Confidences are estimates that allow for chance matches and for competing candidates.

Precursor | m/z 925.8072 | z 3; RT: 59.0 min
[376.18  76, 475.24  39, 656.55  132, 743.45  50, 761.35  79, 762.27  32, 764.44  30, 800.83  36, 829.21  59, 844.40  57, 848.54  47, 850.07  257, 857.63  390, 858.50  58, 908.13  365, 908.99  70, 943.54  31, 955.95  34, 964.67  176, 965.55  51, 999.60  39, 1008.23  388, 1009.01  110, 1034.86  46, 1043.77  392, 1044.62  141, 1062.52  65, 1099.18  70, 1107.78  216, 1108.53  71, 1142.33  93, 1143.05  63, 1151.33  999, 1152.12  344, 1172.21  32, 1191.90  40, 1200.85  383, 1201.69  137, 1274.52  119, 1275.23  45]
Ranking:
#1 DLFVSQASLTGESEPIEKTPNVSAQK (almost certain)
Modified residues: none; Elemental formula: C120H195N31O44; Theoretical neutral mass: 2774.3974 Da; Explained intensity: 75%
Identified fragments: 376.18 [b3]; 475.24 [b4]; 656.55 [y12²⁺]; 761.35 [b7]; 762.27 [b7+i]; 764.44 [y14²⁺]; 800.83 [y23³⁺]; 844.40 [y8]; 850.07 [y24³⁺]; 857.63 [y16²⁺]; 908.13 [y17²⁺]; 943.54 [b9-H2O]; 964.67 [y18²⁺]; 1008.23 [y19²⁺]; 1043.77 [y20²⁺]; 1062.52 [b10]; 1107.78 [y21²⁺]; 1142.33 [y22-H2O²⁺]; 1151.33 [y22²⁺]; 1172.21 [b22²⁺]; 1200.85 [y23²⁺]; 1274.52 [y24²⁺]

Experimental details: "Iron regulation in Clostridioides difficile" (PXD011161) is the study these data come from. The specimen is from Clostridioides difficile 050-P50-2011. Conditions of this sample: material: cells (cytoplasmic proteome); genotype: wild type; treatment: low iron; dose: 0.2 µM iron; time: exponential growth phase; medium: Clostridium difficile minimal medium (CDMM). Protease: trypsin. Fragmentation: CID; instrument: LTQ Orbitrap Elite. Expect fragment mass errors of up to 0.5 m/z.